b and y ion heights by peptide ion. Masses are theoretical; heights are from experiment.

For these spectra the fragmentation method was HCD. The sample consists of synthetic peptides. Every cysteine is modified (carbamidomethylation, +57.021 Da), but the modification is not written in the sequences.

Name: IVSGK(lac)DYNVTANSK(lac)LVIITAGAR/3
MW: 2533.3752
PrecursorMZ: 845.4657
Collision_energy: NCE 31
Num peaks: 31
175.119 14 y1
213.160 5 b2
238.135 1 y5++
246.156 1 y2
279.168 1 b5++
300.192 3 b3
303.178 3 y3
357.213 5 b4
374.215 5 y4
475.262 6 y5
524.769 1 b9++
557.329 3 b5
575.293 2 b10++
588.346 12 y6
672.356 1 b6
701.430 16 y7
711.349 100 b13++
800.499 12 y8
811.407 1 b14++
913.583 9 y9
949.463 3 b8
989.534 2 y18++
1030.567 1 b18++
1048.531 2 b9
1113.699 2 y10
1149.579 1 b10
1200.731 4 y11
1220.616 1 b11
1314.774 2 y12
1385.811 1 y13
1421.691 50 b13

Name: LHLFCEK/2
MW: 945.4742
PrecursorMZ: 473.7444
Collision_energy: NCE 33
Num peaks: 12
147.113 19 y1
251.150 100 b2
276.155 12 y2
364.234 18 b3
417.202 82 y6++
436.186 43 y3
511.303 2 b4
583.254 52 y4
671.333 2 b5
696.339 75 y5
800.376 1 b6
833.397 9 y6

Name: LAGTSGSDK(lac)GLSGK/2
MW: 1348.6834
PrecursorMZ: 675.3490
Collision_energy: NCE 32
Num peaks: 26
147.113 36 y1
185.128 100 b2
204.134 23 y2
242.150 24 b3
291.166 54 y3
343.198 8 b4
404.250 8 y4
430.230 2 b5
432.227 9 y8++
461.272 38 y5
504.254 8 y10++
554.778 5 y11++
574.283 36 b7
583.288 7 y12++
618.807 2 y13++
661.388 26 y6
689.310 2 b8
776.415 20 y7
863.447 20 y8
889.426 1 b9
920.468 60 y9
1007.500 69 y10
1059.532 3 b11
1108.548 13 y11
1165.570 60 y12
1236.607 14 y13

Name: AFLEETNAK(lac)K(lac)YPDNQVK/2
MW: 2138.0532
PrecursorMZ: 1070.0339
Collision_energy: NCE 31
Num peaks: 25
147.113 30 y1
219.113 32 b2
246.181 8 y2
332.197 10 b3
374.240 4 y3
461.239 20 b4
488.283 20 y4
532.275 6 y8++
590.282 2 b5
632.333 5 y9++
691.330 11 b6
700.362 100 y6
826.396 2 b13++
863.426 48 y7
876.410 2 b8
904.439 4 y14++
947.447 4 b15++
1034.515 1 y16++
1063.542 19 y8
1076.526 21 b9
1276.642 5 b10
1334.695 6 y10
1448.738 7 y11
1549.786 13 y12
1678.828 1 y13

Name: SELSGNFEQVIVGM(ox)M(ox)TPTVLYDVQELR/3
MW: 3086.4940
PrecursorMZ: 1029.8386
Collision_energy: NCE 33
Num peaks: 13
175.119 55 y1
217.082 24 b2
288.203 33 y2
330.166 18 b3
545.304 9 y4
588.262 8 b6
644.373 35 y5
759.400 20 y6
922.463 54 y7
1035.547 63 y8
1134.615 19 y9
1235.663 17 y10
1332.716 100 y11

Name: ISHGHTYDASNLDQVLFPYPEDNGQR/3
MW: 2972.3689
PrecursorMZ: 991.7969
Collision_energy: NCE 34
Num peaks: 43
175.119 8 y1
201.123 7 b2
303.178 2 y2
338.182 1 b3
360.199 1 y3
395.204 1 b4
408.186 9 y7++
456.204 2 b8++
474.242 21 y4
489.717 2 y8++
491.723 3 b9++
532.263 3 b5
535.239 2 b10++
538.244 2 y9++
589.269 6 y5
592.260 12 b11++
611.778 3 y10++
633.310 2 b6
648.802 10 b12++
706.315 22 b13++
718.311 3 y6
770.345 22 b14++
796.374 3 b7
815.364 32 y7
819.879 12 b15++
876.421 1 b16++
911.401 6 b8
978.428 7 y8
982.438 7 b9
1069.470 4 b10
1075.480 100 y9
1183.513 8 b11
1222.549 33 y10
1290.094 2 y22++
1296.597 5 b12
1318.604 1 y23++
1335.633 18 y11
1411.624 11 b13
1434.701 3 y12
1539.682 3 b14
1638.751 2 b15
1751.835 1 b16
1898.903 1 b17

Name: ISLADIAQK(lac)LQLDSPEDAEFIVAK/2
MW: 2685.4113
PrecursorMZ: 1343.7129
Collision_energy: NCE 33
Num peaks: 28
147.113 28 y1
201.123 59 b2
218.150 55 y2
314.207 34 b3
317.218 62 y3
385.245 34 b4
430.302 42 y4
500.271 100 b5
577.371 45 y5
613.356 26 b6
684.393 22 b7
706.413 24 y6
741.414 12 b13++
777.451 49 y7
812.451 25 b8
892.477 18 y8
1012.567 38 b9
1021.520 6 y9
1118.573 62 y10
1125.651 7 b10
1205.605 66 y11
1253.710 7 b11
1320.632 49 y12
1366.794 3 b12
1433.716 37 y13
1561.774 20 y14
1674.859 24 y15
1874.975 8 y16

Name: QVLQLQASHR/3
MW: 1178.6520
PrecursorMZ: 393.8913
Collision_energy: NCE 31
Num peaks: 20
156.593 5 y2++
175.119 33 y1
200.109 8 y3++
228.134 10 b2
235.627 7 y4++
299.656 7 y5++
312.178 13 y2
341.218 13 b3
356.198 20 y6++
399.210 47 y3
420.228 9 y7++
469.277 13 b4
470.247 100 y4
476.770 16 y8++
503.277 1 b9++
526.304 1 y9++
598.306 45 y5
710.420 1 b6
711.390 32 y6
839.448 4 y7

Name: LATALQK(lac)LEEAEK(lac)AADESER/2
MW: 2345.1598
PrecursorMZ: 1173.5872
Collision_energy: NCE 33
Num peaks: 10
175.119 100 y1
185.128 36 b2
286.176 32 b3
357.213 42 b4
520.236 98 y4
706.300 33 y6
777.337 49 y7
1306.576 52 y11
1435.618 66 y12
1548.702 78 y13

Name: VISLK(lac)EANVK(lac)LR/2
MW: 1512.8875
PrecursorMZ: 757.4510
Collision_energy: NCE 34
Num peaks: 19
175.119 25 y1
213.160 26 b2
288.203 10 y2
300.192 25 b3
413.276 3 b4
488.319 21 y3
551.317 11 y8++
587.388 11 y4
607.859 2 y9++
613.392 1 b5
701.430 22 y5
772.468 53 y6
901.510 100 y7
927.515 4 b8
1026.583 1 b9
1101.626 74 y8
1214.710 20 y9
1301.742 78 y10
1414.826 2 y11